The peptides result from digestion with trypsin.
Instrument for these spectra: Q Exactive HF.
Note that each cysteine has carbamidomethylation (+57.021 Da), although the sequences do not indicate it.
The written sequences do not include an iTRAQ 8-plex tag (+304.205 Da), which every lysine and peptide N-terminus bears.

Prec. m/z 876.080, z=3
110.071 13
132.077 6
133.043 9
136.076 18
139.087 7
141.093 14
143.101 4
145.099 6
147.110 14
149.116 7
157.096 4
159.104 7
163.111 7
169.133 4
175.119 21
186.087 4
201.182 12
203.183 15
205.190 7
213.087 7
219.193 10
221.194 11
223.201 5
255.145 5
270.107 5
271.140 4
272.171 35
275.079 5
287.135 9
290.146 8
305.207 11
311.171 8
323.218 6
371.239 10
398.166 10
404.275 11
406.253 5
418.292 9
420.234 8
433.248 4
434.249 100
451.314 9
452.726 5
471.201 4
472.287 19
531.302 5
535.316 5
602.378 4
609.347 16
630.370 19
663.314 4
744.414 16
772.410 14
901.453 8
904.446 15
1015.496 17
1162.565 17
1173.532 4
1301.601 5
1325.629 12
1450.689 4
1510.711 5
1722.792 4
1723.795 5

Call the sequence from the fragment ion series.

Precursor m/z 876.080 at 3+ works out to 2625.218 Da neutral mass.

y ladder from the C-terminus, baseline water + proton = 19.018:
y1 175.119: +156.101 = R
y2 272.171: +97.052 = P
y3 371.239: +99.068 = V
y4 472.287: +101.048 = T
y5 609.347: +137.060 = H
y6 772.410: +163.063 = Y
y7 901.453: +129.043 = E
y8 1015.496: +114.043 = N
y9 1162.565: +147.069 = F
y10 1325.629: +163.064 = Y
y12 1510.711: +185.082 = a gap that fits A + N, or G + Q (order open)
y14 1722.792: +212.081 = a gap that fits D + P (order open)
Gap between the last y ion and the whole peptide (MH+): 903.43 = unidentified residues

Take a proton (1.007) as the start and read the b series from the N-terminus:
b1 434.249: +433.242 = E with the terminal +304.21
b2 531.302: +97.053 = P
b3 630.370: +99.068 = V
b4 744.414: +114.044 = N
b5 904.446: +160.032 = C(+57.02)
b 1173.532: +269.086 = unidentified residues
b 1301.601: +128.069 = Q

b 1173.532 plus y 1510.711 differs from the neutral mass plus two protons by 57.01 = G

Reading, N- to C-terminus: EPVNC[212.081]GQYFNEYHTVPR (unresolved stretches are given as masses).

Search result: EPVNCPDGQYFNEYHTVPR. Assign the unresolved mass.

212.081 = PD (calculated 212.080)
Total: 2625.222 Da calculated, 2625.218 Da from the precursor.

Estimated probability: 99%
Explained peaks: b1 434.249, y2 272.171, y1 175.119, y4 472.287, b3 630.370, immonium Y 136.076, y9 1162.565, y8 1015.496, b4 744.414, y5 609.347, b5 904.446, y6 772.410, immonium H 110.071, y10 1325.629, y3 371.239, internal-PDGQ 398.166, immonium C(cam) 133.043, internal-PVN 311.171, y7 901.453, internal-PD 213.087, internal-NC 275.079, y14 iso1 1723.795, y2-NH3 255.145, internal-PDG 270.107, a1 406.253, y12 1510.711, b2 531.302, b9 1301.601, internal-PVNC 471.201, a3 602.378, y14 1722.792, b8 1173.532, internal-GQ 186.087, y10²⁺ 663.314